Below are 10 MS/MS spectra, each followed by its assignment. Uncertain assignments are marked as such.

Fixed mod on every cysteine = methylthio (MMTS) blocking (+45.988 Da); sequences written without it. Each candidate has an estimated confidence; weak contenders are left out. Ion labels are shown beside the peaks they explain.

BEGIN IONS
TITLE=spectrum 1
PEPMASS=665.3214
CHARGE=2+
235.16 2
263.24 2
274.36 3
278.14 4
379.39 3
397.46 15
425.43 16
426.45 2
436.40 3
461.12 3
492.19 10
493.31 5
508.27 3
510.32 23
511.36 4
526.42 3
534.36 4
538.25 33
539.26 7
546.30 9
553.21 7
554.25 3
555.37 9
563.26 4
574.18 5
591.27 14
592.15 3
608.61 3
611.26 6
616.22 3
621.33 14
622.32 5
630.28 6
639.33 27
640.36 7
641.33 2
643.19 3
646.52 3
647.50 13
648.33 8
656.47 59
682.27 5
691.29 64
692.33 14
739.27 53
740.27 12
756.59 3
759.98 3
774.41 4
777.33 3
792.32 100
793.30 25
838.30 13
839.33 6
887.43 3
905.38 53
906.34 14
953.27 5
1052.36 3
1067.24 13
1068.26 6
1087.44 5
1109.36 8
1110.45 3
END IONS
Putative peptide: unassigned

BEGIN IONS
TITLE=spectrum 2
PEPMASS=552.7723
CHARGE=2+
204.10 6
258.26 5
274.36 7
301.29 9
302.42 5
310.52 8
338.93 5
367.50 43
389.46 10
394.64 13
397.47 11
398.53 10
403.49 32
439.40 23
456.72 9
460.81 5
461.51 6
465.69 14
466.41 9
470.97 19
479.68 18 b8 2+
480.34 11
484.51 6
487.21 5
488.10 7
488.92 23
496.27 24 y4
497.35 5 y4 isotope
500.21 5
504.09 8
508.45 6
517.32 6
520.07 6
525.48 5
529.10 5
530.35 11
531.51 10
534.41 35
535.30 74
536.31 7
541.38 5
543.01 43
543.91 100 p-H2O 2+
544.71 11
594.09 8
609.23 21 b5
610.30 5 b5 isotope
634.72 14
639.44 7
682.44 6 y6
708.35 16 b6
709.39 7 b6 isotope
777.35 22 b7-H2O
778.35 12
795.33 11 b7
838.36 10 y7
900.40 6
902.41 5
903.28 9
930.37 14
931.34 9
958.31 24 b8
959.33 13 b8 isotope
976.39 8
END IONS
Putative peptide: HERGEVSYK
Chance of being right: 95%
Other possibilities: none

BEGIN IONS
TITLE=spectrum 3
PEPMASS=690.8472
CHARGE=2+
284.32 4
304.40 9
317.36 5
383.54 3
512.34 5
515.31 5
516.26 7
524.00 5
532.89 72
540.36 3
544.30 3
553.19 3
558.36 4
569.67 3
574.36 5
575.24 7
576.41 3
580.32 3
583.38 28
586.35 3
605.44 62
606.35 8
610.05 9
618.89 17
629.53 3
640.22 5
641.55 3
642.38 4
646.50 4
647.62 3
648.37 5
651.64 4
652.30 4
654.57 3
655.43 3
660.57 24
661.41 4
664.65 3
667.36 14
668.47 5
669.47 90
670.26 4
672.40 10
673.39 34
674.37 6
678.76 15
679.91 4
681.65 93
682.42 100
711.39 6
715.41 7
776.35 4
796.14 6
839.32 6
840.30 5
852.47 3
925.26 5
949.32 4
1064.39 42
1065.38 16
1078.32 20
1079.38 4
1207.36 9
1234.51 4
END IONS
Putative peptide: no confident match

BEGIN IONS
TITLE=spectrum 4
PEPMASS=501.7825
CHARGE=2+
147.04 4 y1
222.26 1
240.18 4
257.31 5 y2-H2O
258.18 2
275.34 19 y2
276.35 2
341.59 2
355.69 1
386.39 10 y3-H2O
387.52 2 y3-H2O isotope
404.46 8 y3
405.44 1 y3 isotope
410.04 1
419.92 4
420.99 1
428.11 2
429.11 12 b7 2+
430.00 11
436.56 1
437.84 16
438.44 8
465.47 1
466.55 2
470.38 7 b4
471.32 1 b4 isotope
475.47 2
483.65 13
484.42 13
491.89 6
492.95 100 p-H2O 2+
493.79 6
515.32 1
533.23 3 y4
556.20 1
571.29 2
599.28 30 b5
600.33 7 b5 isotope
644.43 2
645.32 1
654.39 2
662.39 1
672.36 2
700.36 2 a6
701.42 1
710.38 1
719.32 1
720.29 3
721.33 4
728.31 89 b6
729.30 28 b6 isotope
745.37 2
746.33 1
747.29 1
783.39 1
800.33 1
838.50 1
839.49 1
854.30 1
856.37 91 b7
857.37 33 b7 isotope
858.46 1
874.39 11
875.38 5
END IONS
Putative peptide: ALREEEKK
Chance of being right: 98%
Other possibilities: none

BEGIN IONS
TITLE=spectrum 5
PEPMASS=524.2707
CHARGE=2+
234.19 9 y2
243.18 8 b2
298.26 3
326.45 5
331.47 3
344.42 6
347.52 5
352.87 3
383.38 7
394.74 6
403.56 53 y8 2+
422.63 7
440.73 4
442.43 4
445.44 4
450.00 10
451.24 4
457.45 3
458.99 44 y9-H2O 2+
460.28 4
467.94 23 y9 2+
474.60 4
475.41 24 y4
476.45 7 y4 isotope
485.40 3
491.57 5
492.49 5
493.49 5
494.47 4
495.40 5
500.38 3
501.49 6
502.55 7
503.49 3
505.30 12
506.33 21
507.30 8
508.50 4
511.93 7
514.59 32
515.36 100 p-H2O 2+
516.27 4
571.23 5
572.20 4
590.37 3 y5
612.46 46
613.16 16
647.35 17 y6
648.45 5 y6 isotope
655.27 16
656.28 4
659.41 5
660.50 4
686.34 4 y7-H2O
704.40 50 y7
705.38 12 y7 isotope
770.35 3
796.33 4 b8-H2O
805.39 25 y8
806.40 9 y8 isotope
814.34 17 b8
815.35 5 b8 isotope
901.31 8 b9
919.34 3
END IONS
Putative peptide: [Acetyl]-AETGGDKISK
Chance of being right: 99%
Other possibilities: none

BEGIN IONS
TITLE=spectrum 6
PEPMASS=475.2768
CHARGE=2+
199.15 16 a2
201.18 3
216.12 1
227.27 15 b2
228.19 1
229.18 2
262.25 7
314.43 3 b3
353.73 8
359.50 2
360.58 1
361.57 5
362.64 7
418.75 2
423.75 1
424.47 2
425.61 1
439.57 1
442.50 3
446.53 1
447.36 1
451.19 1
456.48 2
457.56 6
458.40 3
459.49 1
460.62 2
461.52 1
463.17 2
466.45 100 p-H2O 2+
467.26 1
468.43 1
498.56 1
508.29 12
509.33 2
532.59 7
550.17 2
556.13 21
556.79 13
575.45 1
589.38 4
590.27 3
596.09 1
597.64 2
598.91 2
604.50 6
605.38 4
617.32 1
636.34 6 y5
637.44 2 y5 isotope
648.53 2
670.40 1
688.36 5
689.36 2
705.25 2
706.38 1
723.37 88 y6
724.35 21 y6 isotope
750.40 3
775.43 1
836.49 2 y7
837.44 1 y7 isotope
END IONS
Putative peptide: LISNYLAR
Chance of being right: 45%
Other possibilities: ILNSFLSR 20%; something else 35%

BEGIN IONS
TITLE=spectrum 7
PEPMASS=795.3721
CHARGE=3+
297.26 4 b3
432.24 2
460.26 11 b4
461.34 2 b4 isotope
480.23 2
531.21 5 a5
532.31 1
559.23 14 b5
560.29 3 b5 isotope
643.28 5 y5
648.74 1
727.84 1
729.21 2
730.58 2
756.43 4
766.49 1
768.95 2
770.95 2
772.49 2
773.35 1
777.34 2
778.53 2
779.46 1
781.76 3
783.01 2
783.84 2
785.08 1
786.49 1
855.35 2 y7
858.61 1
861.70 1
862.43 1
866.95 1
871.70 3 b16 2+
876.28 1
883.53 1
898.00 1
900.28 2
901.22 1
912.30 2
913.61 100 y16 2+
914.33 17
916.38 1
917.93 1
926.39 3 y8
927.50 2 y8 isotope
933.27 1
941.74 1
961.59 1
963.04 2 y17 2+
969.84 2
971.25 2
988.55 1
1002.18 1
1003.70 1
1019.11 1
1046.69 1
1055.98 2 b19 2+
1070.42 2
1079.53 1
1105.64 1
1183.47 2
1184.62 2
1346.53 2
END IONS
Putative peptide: [Gln->pyro-Glu]-QGQYVPM[Oxidation]AIEDQVAVIYCGVR
Chance of being right: 90%
Other possibilities: none

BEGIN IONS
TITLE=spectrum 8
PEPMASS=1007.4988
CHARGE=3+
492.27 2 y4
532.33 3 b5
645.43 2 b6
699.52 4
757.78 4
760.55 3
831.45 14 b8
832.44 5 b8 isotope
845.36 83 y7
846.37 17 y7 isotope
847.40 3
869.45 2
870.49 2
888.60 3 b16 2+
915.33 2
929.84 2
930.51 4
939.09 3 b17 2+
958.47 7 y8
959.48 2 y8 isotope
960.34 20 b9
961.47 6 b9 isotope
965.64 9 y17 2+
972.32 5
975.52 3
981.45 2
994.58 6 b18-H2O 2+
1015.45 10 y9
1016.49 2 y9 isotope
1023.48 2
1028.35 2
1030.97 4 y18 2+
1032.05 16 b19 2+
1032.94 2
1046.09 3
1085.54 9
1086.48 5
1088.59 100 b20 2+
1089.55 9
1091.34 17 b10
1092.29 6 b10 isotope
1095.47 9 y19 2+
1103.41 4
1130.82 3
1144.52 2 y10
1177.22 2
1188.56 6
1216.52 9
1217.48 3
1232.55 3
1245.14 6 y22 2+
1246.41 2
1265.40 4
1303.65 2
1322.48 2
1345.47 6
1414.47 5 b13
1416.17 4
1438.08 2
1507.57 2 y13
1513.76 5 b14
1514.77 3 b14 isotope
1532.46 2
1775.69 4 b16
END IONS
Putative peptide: AIFEALDAEMPLIVCITEGIPQQDMVK
Chance of being right: 99%
Other possibilities: none

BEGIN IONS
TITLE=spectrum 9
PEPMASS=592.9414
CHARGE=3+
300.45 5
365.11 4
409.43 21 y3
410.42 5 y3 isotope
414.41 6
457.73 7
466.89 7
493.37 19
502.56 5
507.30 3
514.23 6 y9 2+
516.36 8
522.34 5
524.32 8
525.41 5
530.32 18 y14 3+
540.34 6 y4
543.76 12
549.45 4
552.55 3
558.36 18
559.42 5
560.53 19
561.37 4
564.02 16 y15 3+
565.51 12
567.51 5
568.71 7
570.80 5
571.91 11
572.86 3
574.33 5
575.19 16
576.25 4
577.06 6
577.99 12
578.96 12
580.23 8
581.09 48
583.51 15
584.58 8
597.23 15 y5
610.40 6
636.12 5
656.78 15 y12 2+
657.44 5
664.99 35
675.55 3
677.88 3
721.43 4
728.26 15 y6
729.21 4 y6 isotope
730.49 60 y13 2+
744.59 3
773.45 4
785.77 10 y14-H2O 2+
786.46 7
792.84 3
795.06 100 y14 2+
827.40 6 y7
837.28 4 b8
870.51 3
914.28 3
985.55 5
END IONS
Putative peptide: STEM[Oxidation]GVESIVMGMPHR
Chance of being right: 99%
Other possibilities: none

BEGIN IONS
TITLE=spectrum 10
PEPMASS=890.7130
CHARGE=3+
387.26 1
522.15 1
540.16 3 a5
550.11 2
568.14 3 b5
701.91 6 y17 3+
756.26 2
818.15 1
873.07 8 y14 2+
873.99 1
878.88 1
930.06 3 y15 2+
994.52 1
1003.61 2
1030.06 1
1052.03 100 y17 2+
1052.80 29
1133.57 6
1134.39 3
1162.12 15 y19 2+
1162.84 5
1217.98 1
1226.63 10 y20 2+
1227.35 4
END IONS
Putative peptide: SMEGYPFNPCLTEAQYKEMEEK
Chance of being right: 90%
Other possibilities: none

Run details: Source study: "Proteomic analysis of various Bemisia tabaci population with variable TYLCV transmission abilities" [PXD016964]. This one is from Bemisia tabaci. Cleavage enzyme: trypsin. Spectra from LTQ Orbitrap Velos. The fragment scans are low resolution (about ±0.5 m/z).